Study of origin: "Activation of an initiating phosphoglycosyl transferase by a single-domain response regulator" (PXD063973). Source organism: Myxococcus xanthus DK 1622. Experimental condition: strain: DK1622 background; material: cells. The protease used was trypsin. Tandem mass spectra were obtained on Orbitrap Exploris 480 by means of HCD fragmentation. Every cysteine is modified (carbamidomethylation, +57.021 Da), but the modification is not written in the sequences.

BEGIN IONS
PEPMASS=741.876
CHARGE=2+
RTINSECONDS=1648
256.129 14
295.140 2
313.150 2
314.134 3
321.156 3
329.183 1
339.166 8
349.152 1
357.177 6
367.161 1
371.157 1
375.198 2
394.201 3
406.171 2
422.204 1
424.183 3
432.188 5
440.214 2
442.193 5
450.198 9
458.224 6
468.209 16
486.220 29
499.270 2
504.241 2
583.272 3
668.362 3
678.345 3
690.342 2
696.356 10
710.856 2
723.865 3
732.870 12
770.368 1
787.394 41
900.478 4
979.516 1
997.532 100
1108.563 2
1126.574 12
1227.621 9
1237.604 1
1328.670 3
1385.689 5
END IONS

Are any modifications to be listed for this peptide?
No modification to report.

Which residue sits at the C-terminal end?
Arginine, symbol R.

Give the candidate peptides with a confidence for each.
* PGTTEPIPSVEEAR [0.99]

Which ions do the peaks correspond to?
mz,ion
256.129,b3
329.183,a4
339.166,b4-H2O
357.177,b4
375.198,y3
394.201,y7++
458.224,a5
468.209,b5-H2O
486.220,b5
499.270,y9++
504.241,y4
583.272,b6
668.362,a7
678.345,b7-H2O
690.342,y6
696.356,b7
732.870,precursor-H2O++
770.368,y7-NH3
787.394,y7
900.478,y8
979.516,b10
997.532,y9
1126.574,y10
1227.621,y11
1237.604,b12
1328.670,y12
1385.689,y13

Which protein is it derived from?
Propionyl-CoA carboxylase, alpha subunit (pccA, Q1DDA2), residues 134 to 147.

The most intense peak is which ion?
The peak at m/z 997.532 comes from y9, that is, the last 9 residues (PIPSVEEAR), charge 1+.